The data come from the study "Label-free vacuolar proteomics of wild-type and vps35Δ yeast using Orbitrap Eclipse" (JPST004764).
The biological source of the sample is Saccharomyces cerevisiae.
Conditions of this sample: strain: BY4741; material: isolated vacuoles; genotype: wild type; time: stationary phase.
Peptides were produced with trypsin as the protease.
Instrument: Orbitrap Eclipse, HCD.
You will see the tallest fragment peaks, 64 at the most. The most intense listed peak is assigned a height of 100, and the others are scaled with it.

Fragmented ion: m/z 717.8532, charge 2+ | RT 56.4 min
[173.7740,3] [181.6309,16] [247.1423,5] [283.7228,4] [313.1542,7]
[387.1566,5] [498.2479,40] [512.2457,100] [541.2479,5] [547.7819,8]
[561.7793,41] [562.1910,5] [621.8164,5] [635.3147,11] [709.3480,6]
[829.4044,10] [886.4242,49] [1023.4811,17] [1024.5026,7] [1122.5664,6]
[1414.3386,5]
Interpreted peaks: {"y2+": 313.1542, "b7+": 829.4044, "b8+": 886.4242, "b9+": 1023.4811, "b9++": 512.2457, "b10++": 561.7793, "b11++": 635.3147, "int(VF)": 247.1423}
Best candidate: RDDLESLGHVFF - almost certain
Modified residues: none
Calculated mass: 1433.6939 Da
Precursor mass error: -1.4 ppm
Matched intensity: 68%
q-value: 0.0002
Protein match: Casein kinase I homolog 3 (YCK3, P39962)
Observed mass: 1433.692 Da
Peptide ends: one end was not made by the enzyme
Residues whose order the peaks leave open: R1-L7